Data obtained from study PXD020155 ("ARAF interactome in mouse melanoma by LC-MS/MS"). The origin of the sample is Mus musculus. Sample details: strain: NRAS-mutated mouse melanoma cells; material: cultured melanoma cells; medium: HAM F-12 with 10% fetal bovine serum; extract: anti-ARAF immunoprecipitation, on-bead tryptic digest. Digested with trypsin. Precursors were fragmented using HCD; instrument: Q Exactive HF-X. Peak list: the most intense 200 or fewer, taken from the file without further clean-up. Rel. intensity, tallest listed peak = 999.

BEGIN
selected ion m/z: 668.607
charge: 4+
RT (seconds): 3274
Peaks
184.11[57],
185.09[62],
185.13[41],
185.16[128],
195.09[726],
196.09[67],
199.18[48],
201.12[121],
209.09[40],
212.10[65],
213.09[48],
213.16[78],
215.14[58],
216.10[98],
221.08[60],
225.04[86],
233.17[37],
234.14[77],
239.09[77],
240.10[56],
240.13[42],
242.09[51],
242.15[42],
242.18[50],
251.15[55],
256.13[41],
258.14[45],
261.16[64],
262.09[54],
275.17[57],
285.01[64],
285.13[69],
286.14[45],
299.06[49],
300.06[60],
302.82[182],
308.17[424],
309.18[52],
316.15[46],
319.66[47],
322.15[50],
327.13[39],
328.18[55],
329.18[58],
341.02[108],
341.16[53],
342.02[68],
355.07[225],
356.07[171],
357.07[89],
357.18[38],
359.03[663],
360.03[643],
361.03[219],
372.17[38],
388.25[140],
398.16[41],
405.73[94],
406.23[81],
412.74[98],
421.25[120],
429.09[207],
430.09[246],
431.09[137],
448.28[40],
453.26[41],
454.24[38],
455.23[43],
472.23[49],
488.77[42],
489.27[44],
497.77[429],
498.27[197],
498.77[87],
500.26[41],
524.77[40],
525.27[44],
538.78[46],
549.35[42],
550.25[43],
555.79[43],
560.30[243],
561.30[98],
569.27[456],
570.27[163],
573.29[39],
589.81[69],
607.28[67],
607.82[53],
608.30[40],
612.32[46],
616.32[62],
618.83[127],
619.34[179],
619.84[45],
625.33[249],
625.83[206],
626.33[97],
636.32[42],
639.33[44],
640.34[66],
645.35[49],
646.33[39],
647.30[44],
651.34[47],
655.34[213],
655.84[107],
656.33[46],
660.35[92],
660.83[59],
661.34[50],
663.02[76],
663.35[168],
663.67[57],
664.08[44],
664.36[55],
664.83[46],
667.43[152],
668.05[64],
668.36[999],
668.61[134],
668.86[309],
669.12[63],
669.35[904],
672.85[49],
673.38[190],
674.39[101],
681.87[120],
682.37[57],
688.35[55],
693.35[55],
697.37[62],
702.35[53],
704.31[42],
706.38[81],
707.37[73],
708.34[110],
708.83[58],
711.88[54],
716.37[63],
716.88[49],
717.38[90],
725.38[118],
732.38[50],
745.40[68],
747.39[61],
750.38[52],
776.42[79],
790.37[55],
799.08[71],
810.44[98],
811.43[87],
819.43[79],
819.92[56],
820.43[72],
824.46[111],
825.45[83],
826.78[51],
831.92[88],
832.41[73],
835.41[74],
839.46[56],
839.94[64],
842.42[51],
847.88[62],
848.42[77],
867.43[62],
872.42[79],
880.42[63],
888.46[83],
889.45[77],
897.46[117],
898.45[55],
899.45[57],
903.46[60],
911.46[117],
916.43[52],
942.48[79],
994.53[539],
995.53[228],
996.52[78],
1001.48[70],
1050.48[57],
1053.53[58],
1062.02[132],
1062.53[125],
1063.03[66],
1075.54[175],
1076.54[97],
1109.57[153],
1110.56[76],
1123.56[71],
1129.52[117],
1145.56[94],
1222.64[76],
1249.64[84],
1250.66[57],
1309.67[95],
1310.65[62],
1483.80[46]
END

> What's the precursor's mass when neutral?
2670.399 Da, found by subtracting 1.00728 from the m/z and multiplying the difference by 4.

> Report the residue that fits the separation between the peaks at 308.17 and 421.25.
It works out to 113.08, which fits leucine or isoleucine (L/I) (residue mass 113.08).

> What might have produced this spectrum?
{"GHILKPGTTESGALSLDPSHIGDLQK": 0.99}

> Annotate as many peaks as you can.
b2 195.09 | b2 13C 196.09 | int SGA 216.10 | int GAL 242.15 | int PGT 256.13 | y2-17 258.14 | y2 275.17 | int IGD 286.14 | b3 308.17 | b3 13C 309.18 | int PSH 322.15 | int SGAL 329.18 | int DLQ 357.18 | y3 388.25 | y7^2+ 405.73 | y7^2+ 13C 406.23 | b4 421.25 | b9^2+ 453.26 | y9-18^2+ 488.77 | y9-18^2+ 13C 489.27 | y9^2+ 497.77 | y9^2+ 13C 498.27 | y9^2+ 13C2 498.77 | b5 549.35 | y5 560.30 | y5 13C 561.30 | b12^2+ 589.81 | int PSHIGD 607.28 | b13-18^2+ 616.32 | b13^2+ 625.33 | b13^2+ 13C 625.83 | b13^2+ 13C2 626.33 | y12-18^2+ 646.33 | y12^2+ 655.34 | y12^2+ 13C 655.84 | precursor^4+ 668.61 | precursor^4+ 13C 668.86 | y6 673.38 | y6 13C 674.39 | b14^2+ 681.87 | b14^2+ 13C 682.37 | y13^2+ 711.88 | b15-18^2+ 716.37 | b15-17^2+ 716.88 | b15^2+ 725.38 | y7 810.44 | y7 13C 811.43 | y16^2+ 819.43 | y16^2+ 13C 819.92 | b25^3+ 842.42 | y8 897.46 | y9 994.53 | y9 13C 995.53 | y21-17^2+ 1053.53 | y21^2+ 1062.02 | y21^2+ 13C 1062.53 | y21^2+ 13C2 1063.03 | y10 1109.57 | y11 1222.64 | b13 1249.64 | y12 1309.67

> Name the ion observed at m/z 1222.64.
The peak at m/z 1222.64 comes from y11, that is, the last 11 residues (LDPSHIGDLQK), charge 1+.

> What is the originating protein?
FMR1-interacting protein NUFIP2 (Nufip2, Q5F2E7), residues 575 to 600.

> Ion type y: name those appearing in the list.
y2, y3, y5, y6, y7, y8, y9, y10, y11, y12, y13, y16 and y21.

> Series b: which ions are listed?
b2, b3, b4, b5, b9, b12, b13, b14, b15 and b25.